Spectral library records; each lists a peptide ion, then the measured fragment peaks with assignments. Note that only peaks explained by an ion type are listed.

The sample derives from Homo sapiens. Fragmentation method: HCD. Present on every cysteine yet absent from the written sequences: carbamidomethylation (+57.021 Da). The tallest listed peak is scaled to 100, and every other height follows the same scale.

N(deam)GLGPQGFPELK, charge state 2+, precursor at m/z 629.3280
972.516, 67 y9
915.495, 62 y8
898.466, 2 y8-NH3
818.441, 16 y7
801.416, 22 y7-NH3
800.435, 3 y7-H2O
772.366, 3 b8
754.350, 6 b8-H2O
690.384, 78 y6
656.303, 7 int(PQGFPE)
633.364, 14 y5
620.822, 4 prec-NH3^2
620.321, 3 prec-H2O^2
486.761, 21 y9^2
486.293, 100 y4
478.249, 4 y9-NH3^2
468.284, 3 y4-H2O
458.251, 76 y8^2
449.738, 10 y8-NH3^2
430.207, 13 int(PQGF)
400.720, 2 y7-H2O^2
389.240, 4 y3
374.172, 2 int(FPE)
371.229, 8 y3-H2O
343.163, 8 b4
340.190, 12 int(PEL)
315.168, 28 a4
286.141, 3 b3
283.142, 12 int(GPQ)
268.129, 3 b3-H2O
260.198, 48 y2
258.145, 18 a3
242.187, 3 y2-H2O
228.135, 2 int(GLG)
227.103, 22 int(PE)
226.119, 16 int(PQ)
199.108, 2 int(PE-CO)
198.124, 2 int(PQ-CO)
186.088, 2 int(QG)
173.056, 9 b2
171.113, 7 int(GL)
155.082, 11 int(GP)
147.113, 24 y1
145.061, 4 a2
143.118, 6 int(GL-CO)
130.087, 11 y1-NH3
129.103, 13 y1-H2O
127.087, 10 int(GP-CO)
120.081, 4 imm(F)
Posterior probability: 0.99

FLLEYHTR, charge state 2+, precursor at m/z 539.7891
931.499, 9 y7
818.414, 100 y6
801.393, 4 y6-NH3
800.407, 3 y6-H2O
705.330, 50 y5
576.288, 35 y4
559.263, 2 y4-NH3
531.285, 2 prec-H2O^2 13C
530.781, 2 prec-H2O^2
503.286, 2 b4
466.253, 10 y7^2
457.246, 2 y7-H2O^2
413.225, 13 y3
409.710, 24 y6^2
400.705, 2 y6-H2O^2
374.244, 4 b3
353.170, 2 y5^2
344.163, 3 y5-H2O^2
288.649, 3 y4^2
276.166, 7 y2
261.159, 42 b2
243.133, 5 int(LE)
233.165, 75 a2
227.175, 3 int(LL)
215.139, 5 int(LE-CO)
199.180, 4 int(LL-CO)
175.119, 7 y1
136.076, 2 imm(Y)
120.081, 43 imm(F)
110.072, 2 imm(H)
Posterior probability: 0.99

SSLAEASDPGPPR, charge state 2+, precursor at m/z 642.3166
996.474, 14 y10
925.438, 13 y9
907.426, 2 y9-H2O
796.395, 13 y8
725.358, 5 y7
638.326, 2 y6
523.298, 100 y5
506.272, 3 y5-NH3
426.246, 1 y4
369.224, 3 y3
359.192, 4 b4
352.198, 2 y3-NH3
341.182, 2 b4-H2O
314.171, 2 int(LAE)
288.155, 9 b3
272.169, 1 y2
272.124, 2 int(AEA)
270.145, 21 b3-H2O
201.123, 2 int(SL)
201.087, 5 int(AE)
185.128, 4 int(LA)
175.119, 3 y1
175.071, 4 b2
173.129, 1 int(SL-CO)
173.092, 2 int(AE-CO)
157.133, 2 int(LA-CO)
157.061, 2 b2-H2O
147.076, 2 a2
Posterior probability: 0.99